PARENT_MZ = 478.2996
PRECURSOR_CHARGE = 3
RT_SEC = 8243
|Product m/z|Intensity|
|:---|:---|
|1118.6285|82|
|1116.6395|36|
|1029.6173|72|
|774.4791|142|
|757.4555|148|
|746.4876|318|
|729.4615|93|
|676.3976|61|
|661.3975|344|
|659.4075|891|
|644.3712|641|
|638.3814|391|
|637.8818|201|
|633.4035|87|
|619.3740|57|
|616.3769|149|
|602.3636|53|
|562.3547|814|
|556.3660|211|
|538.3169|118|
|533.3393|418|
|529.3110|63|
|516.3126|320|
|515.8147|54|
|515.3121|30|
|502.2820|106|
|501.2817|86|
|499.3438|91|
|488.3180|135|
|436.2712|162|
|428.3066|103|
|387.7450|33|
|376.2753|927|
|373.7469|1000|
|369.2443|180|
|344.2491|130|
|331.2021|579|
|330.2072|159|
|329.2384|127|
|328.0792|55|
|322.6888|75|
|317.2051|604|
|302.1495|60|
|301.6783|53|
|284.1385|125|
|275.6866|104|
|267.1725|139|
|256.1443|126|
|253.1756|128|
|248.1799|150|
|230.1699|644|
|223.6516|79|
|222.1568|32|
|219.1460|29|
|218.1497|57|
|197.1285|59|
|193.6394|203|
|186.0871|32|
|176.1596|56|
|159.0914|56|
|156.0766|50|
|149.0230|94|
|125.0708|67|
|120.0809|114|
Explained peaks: y1 +K[+229.1629] at 376.2753; y2 +W at 562.3547; y3 +P at 659.4075; y3 2+ at 330.2072; b1 2+ +[+229.1629]-R at 193.6394; b2 +F at 533.3393; b2 2+ at 267.1725; b3 +Q at 661.3975; b3 2+ at 331.2021; b4 +I at 774.4791; b4 2+ at 387.7450; b5 2+ +P at 436.2712; b6 2+ +W at 529.3110; b2-NH3 at 516.3126; b3-NH3 at 644.3712; b3-NH3 2+ at 322.6888; b4-NH3 at 757.4555; a3 at 633.4035; a4 at 746.4876; int PW-CO at 256.1443; int PW at 284.1385; imm. F at 120.0809; imm. W at 159.0914; cleaved tag at 230.1699
Proposed peptide: [+229.1629]-RFQIPWK[+229.1629]
Confidence: 0.99
Close rivals: -
Modified residues: a TMT 6/10/11-plex tag on the N-terminus and a TMT 6/10/11-plex tag on K7
Calculated monoisotopic mass: 1431.8756 Da
Organism: Homo sapiens

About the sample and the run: The sample was taken from Homo sapiens. Sample conditions: material: lung tissue; clinical group: never-smoker lung adenocarcinoma without EGFR or ALK alteration; extract: tryptic peptides, high-pH reversed-phase fraction, global proteome; fraction: 6. Digestion was done with trypsin. Instrument used: Q Exactive. Fragmentation used: HCD.